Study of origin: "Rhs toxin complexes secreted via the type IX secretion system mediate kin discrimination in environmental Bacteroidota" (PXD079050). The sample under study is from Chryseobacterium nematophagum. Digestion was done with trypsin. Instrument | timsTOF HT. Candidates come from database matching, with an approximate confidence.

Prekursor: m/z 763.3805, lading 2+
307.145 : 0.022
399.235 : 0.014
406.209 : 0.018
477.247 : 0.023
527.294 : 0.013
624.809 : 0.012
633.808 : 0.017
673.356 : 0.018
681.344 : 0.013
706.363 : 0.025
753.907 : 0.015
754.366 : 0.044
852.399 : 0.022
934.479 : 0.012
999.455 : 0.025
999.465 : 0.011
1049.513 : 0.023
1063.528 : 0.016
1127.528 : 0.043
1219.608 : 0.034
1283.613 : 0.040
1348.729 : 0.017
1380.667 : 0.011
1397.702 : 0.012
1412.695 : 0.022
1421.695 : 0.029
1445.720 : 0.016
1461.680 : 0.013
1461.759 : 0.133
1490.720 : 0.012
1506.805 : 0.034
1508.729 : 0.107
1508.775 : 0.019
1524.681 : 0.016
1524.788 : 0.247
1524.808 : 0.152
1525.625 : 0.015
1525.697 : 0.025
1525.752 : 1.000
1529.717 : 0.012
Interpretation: NKGVQFM[+15.9949]LDAVC[+57.0215]K
Chance of being right: 99%
Modified residues: oxidation on M7 and carbamidomethylation on C12
Elemental formula: C65H108N18O20S2
Precursor mass error: +2.3 ppm
Intensity explained: 59%
Backbone bonds with an ion: 9 of 12
Organism: Chryseobacterium nematophagum
Stretches of unproven order: G3-V4, M7-L8, C12-K13
Labelled peaks:
307.145	y2
406.209	y3
477.247	y4
852.399	y7
999.465	y8
1127.528	y9
1283.613	y11
706.363	y12 2+
399.235	b4
527.294	b5
934.479	b8
1049.513	b9
1219.608	b11
1063.528	y9-CH4SO
633.808	y11-NH3 2+
754.366	precursor-H2O 2+
1525.752	precursor